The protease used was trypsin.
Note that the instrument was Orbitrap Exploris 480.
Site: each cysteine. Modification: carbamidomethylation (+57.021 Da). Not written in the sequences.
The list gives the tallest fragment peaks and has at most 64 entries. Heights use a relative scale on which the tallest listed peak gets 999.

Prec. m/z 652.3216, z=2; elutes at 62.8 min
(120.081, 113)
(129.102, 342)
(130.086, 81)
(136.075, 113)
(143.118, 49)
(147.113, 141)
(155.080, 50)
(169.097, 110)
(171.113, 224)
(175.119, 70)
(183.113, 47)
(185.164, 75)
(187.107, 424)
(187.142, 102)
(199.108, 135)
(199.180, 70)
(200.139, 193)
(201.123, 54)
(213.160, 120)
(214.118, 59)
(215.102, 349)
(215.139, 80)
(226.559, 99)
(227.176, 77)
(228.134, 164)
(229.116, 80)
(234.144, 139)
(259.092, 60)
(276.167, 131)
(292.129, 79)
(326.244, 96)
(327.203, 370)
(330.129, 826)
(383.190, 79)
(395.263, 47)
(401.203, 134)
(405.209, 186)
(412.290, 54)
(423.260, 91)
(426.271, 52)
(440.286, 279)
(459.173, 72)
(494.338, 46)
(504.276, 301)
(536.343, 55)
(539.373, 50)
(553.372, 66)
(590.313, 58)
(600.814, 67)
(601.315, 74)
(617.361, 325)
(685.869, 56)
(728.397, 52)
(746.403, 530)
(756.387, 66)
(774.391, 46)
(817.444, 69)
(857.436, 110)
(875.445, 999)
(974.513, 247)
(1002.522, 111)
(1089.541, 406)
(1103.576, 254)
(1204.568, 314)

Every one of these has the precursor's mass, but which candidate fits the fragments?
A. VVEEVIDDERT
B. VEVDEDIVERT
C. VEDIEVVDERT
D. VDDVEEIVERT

The peptide is VDDVEEIVERT (D). Matching b and y ions: 3 for A, 6 for B, 4 for C and 11 for D.

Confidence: 99%
Fragment ions: 185.164 (int. IV-CO); 187.107 (a2); 201.123 (int. VE-CO); 213.160 (int. IV); 215.102 (b2); 229.116 (int. VE); 259.092 (int. EE); 276.167 (y2); 330.129 (b3); 405.209 (y3); 459.173 (int. DDVE); 504.276 (y4); 617.361 (y5); 728.397 (y6-H2O); 746.403 (y6); 857.436 (y7-H2O); 875.445 (y7); 974.513 (y8); 1089.541 (y9); 1204.568 (y10)